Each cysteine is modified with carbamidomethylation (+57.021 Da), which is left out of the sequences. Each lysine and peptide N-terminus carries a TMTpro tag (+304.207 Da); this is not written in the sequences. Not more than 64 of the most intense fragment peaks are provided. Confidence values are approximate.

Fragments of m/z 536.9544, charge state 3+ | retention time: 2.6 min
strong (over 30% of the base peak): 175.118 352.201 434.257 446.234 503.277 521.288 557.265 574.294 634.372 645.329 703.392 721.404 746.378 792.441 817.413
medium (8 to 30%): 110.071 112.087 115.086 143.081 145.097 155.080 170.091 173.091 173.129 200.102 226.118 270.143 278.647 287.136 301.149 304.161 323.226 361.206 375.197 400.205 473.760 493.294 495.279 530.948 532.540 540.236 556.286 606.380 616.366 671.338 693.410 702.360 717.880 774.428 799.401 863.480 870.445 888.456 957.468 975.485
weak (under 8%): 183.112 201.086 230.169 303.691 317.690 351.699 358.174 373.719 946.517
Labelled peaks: 175.12 = y1 +R, 304.16 = y2 +E, 375.20 = y3 +A, 446.23 = y4 +A, 574.29 = y5 +Q, 645.33 = y6 +A, 746.38 = y7 +T, 817.41 = y8 +A, 888.46 = y9 +A, 975.49 = y10 +S, 434.26 = b1 +E, 521.29 = b2 +S, 634.37 = b3 +L, 721.40 = b4 +S, 792.44 = b5 +A, 863.48 = b6 +A, 287.14 = y2-NH3, 358.17 = y3-NH3, 556.29 = y5-H2O, 557.27 = y5-NH3, 278.65 = y5-H2O^2, 799.40 = y8-H2O, 400.21 = y8-H2O^2, 870.45 = y9-H2O, 957.47 = y10-H2O, 503.28 = b2-H2O, 616.37 = b3-H2O, 703.39 = b4-H2O, 774.43 = b5-H2O, 946.52 = b7-H2O, 493.29 = a2, 606.38 = a3, 693.41 = a4, 530.95 = precursor-H2O^3, 115.09 = int AA-CO, 143.08 = int AA, 145.10 = int AT-CO, 155.08 = int AT-H2O, 173.09 = int AT, 200.10 = int AQ, 201.09 = int AE, 301.15 = int TAQ, 112.09 = immonium R-NH3
Best candidate: ESLSAATAQAAER (firm, 99%)
Modified residues: only the fixed ones | Formula: C60[13C]7H114N18[15N]2O25 | Calculated monoisotopic mass: 1607.8440 Da | Matched intensity: 84% | Taxon: Homo sapiens | Neutral mass: 1607.841 Da

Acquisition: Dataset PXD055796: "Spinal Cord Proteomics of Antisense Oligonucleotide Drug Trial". organism=Homo sapiens. The sample: run type: fraction series; material: spinal cord tissue; extract: high-pH reversed-phase peptide fraction; fraction: 49. The protease used was trypsin. Instrument and fragmentation method: Orbitrap Astral, HCD.